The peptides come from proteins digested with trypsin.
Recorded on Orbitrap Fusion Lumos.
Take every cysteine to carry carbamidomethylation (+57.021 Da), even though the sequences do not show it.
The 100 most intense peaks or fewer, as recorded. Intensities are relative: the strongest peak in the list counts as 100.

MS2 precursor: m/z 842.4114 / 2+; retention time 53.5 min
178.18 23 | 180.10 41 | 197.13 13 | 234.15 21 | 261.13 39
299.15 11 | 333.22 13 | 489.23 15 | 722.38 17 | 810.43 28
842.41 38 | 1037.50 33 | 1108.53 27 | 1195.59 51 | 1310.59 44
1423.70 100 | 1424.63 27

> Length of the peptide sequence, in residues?
It contains 15 residues.

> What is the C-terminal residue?
K = lysine.

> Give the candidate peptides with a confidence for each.
LM[+15.9949]LDSAEDAEFIVSK
Probability: 99%
Could also be: none found

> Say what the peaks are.
y2 (234.15) | y3 (333.22) | y9 (1037.50) | y10 (1108.53) | y11 (1195.59) | y12 (1310.59) | y13 (1423.70) | b2 (261.13) | b4 (489.23) | b2-CH4SO (197.13) | parent++ (842.41)

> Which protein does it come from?
Probable 26S proteasome non-ATPase regulatory subunit 3 (Rpn3, P25161), residues 387 to 401.